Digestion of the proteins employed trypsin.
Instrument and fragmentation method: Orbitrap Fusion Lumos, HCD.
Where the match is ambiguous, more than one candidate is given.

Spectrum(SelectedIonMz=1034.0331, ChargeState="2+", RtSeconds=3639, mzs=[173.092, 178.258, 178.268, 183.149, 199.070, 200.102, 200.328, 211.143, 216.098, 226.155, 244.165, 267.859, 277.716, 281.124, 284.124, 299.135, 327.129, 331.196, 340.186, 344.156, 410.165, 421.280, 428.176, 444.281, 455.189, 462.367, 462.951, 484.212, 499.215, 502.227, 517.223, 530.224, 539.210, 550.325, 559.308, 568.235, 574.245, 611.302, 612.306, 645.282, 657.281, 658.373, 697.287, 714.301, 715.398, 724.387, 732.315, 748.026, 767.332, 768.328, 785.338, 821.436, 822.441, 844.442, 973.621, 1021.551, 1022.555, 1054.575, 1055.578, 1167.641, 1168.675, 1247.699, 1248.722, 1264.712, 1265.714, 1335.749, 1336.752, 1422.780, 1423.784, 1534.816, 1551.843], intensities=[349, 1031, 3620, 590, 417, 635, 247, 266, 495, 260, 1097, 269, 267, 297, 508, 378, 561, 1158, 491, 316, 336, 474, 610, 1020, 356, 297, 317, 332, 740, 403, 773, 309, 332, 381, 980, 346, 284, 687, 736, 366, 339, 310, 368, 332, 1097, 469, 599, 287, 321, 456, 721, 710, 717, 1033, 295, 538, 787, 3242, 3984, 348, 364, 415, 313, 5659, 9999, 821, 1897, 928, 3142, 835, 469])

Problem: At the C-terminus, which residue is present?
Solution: It is lysine (K).

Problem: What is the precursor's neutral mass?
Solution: Multiplying (m/z − 1.00728) by 2 gives a neutral mass of 2066.052 Da.

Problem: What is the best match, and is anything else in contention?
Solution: ATESGAQSAPLPIEGVDISPK
Assignment confidence: near certain
Next best: -

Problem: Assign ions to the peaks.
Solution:
b2: 173.092
int(SGA): 216.098
y2-H2O: 226.155
y2: 244.165
b3-H2O: 284.124
y3: 331.196
int(PIE): 340.186
int(SGAQ): 344.156
int(PLPI): 421.280
b5-H2O: 428.176
y4: 444.281
b6-H2O: 499.215
b6: 517.223
int(PLPIE): 550.325
y5: 559.308
int(PIEGVD): 611.302
b7: 645.282
y6: 658.373
b8-H2O: 714.301
y7: 715.398
b8: 732.315
b9-H2O: 785.338
y8: 844.442
y10: 1054.575
y10 iso1: 1055.578
y12: 1264.712
y13: 1335.749
y14: 1422.780

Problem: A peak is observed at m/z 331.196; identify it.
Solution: The peak at m/z 331.196 belongs to y3, i.e. the last 3 residues (SPK), charge 1+.